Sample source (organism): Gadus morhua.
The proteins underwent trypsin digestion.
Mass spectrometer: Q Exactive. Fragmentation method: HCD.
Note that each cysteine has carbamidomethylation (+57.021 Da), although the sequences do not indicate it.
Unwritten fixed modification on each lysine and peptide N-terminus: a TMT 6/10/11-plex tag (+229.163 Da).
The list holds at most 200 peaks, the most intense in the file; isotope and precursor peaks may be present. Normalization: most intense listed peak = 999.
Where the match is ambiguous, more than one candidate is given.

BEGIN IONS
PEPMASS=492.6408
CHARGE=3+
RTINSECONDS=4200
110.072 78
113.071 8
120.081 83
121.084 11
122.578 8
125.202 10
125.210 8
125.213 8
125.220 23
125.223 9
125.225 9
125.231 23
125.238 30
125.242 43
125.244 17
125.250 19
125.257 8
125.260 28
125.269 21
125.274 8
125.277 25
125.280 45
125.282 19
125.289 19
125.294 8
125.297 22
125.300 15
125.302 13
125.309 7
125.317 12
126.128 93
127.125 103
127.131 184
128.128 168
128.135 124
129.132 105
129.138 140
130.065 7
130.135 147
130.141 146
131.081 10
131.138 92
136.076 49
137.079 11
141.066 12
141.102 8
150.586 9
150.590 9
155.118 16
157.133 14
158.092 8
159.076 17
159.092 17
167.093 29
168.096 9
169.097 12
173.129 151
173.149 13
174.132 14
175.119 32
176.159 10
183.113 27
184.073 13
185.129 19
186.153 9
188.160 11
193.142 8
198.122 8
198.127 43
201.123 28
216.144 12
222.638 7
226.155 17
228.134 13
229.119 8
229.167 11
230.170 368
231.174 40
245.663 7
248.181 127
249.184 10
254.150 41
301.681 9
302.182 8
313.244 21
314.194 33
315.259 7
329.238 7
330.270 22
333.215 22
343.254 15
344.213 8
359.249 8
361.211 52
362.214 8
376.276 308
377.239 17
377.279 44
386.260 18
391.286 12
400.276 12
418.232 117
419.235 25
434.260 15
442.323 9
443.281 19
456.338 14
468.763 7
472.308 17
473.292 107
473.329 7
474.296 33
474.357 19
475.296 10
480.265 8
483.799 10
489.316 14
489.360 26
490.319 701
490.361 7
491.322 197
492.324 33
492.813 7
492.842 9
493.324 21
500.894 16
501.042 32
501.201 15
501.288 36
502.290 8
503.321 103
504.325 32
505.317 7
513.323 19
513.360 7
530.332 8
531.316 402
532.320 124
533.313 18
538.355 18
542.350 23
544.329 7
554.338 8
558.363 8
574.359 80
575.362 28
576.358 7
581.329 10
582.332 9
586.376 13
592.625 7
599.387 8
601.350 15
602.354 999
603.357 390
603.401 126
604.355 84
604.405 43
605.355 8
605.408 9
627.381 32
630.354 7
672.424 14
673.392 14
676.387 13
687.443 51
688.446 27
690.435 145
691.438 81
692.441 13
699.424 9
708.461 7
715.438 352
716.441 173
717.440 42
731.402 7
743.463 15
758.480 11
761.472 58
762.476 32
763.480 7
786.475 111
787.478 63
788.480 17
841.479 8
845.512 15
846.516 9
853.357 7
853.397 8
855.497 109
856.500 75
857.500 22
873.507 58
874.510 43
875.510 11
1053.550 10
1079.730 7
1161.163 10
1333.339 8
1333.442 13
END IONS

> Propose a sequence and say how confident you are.
MGLALASLNK
Confidence in the match: almost certain

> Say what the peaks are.
mz,ion
126.128,reporter ion
127.125,reporter ion
127.131,reporter ion
128.128,reporter ion
128.135,reporter ion
129.132,reporter ion
129.138,reporter ion
130.135,reporter ion
130.141,reporter ion
131.081,AS-CO internal
131.138,reporter ion
141.066,AS-H2O internal
157.133,LA-CO internal
159.076,AS internal
173.129,SL-CO internal
174.132,SL-CO internal 13C
183.113,SL-H2O internal
185.129,LA internal
201.123,SL internal
228.134,LN internal
230.170,tag ion
231.174,tag ion 13C
245.663,y2 2+
333.215,a1
359.249,y1-NH3
361.211,b1
362.214,b1 13C
376.276,y1
377.279,y1 13C
418.232,b2
419.235,b2 13C
472.308,y2-H2O
490.319,y2
491.322,y2 13C
492.324,y2 13C2
493.324,y2 13C3
503.321,a3
504.325,a3 13C
531.316,b3
532.320,b3 13C
574.359,a4
575.362,a4 13C
586.376,y3-NH3
602.354,b4
603.357,b4 13C
603.401,y3
604.355,b4 13C2
604.405,y3 13C
605.355,b4 13C3
605.408,y3 13C2
672.424,y4-H2O
687.443,a5
688.446,a5 13C
690.435,y4
691.438,y4 13C
692.441,y4 13C2
715.438,b5
716.441,b5 13C
717.440,b5 13C2
743.463,y5-H2O
758.480,a6
761.472,y5
762.476,y5 13C
763.480,y5 13C2
786.475,b6
787.478,b6 13C
788.480,b6 13C2
845.512,a7
846.516,a7 13C
855.497,b7-H2O
856.500,b7-H2O 13C
857.500,b7-H2O 13C2
873.507,b7
874.510,b7 13C
875.510,b7 13C2

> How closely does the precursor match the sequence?
The m/z should be 492.6388 in theory, so the error is +4.0 ppm.

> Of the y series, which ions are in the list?
y1, y2, y3, y4 and y5.